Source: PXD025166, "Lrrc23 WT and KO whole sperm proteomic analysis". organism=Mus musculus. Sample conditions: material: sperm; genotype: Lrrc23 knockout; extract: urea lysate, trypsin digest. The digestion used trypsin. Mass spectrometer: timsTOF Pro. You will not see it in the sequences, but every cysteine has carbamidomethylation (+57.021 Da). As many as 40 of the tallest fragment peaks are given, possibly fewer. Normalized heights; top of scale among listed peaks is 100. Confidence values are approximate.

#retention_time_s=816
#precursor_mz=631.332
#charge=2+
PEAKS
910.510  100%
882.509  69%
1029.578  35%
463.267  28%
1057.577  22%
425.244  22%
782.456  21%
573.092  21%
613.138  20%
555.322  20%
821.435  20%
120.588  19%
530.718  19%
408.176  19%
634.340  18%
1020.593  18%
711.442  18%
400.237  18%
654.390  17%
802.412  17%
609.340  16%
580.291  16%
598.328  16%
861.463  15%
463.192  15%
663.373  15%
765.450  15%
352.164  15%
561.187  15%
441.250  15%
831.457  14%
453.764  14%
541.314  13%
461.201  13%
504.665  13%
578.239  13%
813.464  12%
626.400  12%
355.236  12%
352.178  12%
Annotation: 352.164: y2 +FW | 555.322: b5 | 654.390: b6 +V | 782.456: b8 +GA | 910.510: b9 +Q | 1057.577: b10 +F | 463.192: y3-17 | 626.400: a6 | 882.509: a9 | 1029.578: a10
Best match: LRDGLVGAQFW - 0.99
Mods: none; Molecular formula: C59H88N16O15; Cleavages seen: 5 of 10; Taxon: Mus musculus; Cleavage: one end was not made by the enzyme; Order not fixed by the main ion series: L1-L5, G7-A8